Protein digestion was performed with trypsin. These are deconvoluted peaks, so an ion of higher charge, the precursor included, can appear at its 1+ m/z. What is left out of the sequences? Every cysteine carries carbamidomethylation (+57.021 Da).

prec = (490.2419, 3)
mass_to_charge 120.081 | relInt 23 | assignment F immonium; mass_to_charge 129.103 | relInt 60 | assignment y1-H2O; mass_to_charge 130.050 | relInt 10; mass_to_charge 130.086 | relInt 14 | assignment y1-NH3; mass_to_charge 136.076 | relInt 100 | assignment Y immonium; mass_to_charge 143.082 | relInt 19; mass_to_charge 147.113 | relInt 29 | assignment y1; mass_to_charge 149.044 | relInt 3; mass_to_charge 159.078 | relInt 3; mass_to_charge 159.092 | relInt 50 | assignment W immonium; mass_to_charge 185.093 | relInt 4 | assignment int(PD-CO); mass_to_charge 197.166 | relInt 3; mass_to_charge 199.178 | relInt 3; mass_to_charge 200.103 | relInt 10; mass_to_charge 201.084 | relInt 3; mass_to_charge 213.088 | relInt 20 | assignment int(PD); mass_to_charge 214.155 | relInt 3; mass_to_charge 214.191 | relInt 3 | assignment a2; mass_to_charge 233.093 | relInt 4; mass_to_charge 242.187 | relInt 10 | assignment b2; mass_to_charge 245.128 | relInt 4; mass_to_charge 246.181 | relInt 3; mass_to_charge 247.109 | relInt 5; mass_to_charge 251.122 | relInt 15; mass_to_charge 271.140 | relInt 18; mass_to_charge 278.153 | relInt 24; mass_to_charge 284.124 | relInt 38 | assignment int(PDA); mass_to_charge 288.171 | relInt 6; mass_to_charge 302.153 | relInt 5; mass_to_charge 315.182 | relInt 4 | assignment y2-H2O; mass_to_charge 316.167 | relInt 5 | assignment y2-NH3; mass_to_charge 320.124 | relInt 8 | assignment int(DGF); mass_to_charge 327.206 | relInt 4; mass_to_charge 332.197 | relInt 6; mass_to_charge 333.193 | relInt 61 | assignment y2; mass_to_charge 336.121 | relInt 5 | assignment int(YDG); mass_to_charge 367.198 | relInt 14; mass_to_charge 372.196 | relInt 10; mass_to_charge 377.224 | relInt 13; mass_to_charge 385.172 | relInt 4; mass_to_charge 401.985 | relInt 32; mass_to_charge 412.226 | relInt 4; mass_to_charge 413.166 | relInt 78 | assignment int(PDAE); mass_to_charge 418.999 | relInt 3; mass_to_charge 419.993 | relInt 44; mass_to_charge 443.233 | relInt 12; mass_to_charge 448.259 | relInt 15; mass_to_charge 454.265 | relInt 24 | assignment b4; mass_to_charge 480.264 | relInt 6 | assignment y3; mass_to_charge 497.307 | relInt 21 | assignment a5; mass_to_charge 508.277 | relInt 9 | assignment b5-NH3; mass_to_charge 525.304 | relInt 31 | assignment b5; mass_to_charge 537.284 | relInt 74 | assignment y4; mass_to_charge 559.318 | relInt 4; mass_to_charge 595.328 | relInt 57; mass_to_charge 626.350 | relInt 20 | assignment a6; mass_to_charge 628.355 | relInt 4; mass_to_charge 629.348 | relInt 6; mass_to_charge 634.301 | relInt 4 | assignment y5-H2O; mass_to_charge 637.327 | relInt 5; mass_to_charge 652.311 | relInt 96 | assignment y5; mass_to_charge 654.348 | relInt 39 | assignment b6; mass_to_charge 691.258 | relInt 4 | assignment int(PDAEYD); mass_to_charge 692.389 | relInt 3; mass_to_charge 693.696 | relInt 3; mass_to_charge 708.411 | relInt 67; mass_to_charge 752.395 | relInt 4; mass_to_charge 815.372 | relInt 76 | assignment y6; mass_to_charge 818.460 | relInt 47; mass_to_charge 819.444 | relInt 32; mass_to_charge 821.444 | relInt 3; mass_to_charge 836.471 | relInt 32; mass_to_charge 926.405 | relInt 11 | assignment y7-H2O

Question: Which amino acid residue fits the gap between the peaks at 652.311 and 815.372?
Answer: Gap of 163.061 observed, consistent with residue mass 163.063 for tyrosine (Y).

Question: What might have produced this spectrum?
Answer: KIPDAEYDGFWK
Probability correct: 99%
Competing matches: none